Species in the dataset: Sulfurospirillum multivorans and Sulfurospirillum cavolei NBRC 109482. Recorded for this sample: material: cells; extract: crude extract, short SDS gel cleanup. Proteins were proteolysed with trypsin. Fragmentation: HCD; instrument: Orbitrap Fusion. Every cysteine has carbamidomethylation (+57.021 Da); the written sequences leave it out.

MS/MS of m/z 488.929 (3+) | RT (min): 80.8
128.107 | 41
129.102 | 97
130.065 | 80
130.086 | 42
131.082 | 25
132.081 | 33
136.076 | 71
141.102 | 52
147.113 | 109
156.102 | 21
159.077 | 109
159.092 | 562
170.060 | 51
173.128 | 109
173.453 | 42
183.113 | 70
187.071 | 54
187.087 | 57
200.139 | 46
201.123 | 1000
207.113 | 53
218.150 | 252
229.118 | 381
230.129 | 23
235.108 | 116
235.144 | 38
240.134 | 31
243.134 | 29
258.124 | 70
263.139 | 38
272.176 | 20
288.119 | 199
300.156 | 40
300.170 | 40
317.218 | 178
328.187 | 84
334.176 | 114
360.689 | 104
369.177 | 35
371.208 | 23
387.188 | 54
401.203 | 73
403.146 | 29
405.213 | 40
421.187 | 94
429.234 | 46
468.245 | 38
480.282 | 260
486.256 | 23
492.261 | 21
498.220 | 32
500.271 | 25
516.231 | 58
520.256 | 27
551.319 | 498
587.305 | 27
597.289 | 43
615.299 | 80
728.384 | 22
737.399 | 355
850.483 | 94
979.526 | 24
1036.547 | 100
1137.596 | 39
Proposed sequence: DLVTGELWAYVAK
Match probability: 99%
Could also be: none
Explained intensity: 88% | Backbone bonds with an ion: 11 of 12 | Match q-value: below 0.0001 | Source protein: Fumarate reductase flavoprotein subunit (frdA, A0AA86AJI6) | Location: 198-210 | Organism: Sulfurospirillum multivorans | Neutral mass: 1463.765 Da | Order not fixed by the main ion series: D1-L2
What each peak is: 147.113 is y1, 218.150 is y2, 317.218 is y3, 480.282 is y4, 551.319 is y5, 737.399 is y6, 850.483 is y7, 979.526 is y8, 1036.547 is y9, 1137.596 is y10, 229.118 is b2, 328.187 is b3, 429.234 is b4, 486.256 is b5, 615.299 is b6, 728.384 is b7, 129.102 is y1-H2O, 130.086 is y1-NH3, 200.139 is y2-H2O, 360.689 is y6-NH3++, 468.245 is b5-H2O, 597.289 is b6-H2O, 201.123 is a2, 587.305 is a6, 131.082 is internal-TG-CO, 159.077 is internal-TG, 187.071 is internal-GE, 207.113 is internal-AY-CO, 230.129 is internal-WA-CO, 235.108 is internal-AY, 235.144 is internal-YV-CO, 243.134 is internal-EL, 258.124 is internal-WA, 263.139 is internal-YV, 272.176 is internal-LW-CO, 288.119 is internal-TGE, 300.156 is internal-GEL, 300.170 is internal-LW, 334.176 is internal-AYV, 371.208 is internal-LWA, 387.188 is internal-VTGE, 401.203 is internal-TGEL, 405.213 is internal-AYVA, 421.187 is internal-WAY, 520.256 is internal-WAYV, 136.076 is immonium Y, 159.092 is immonium W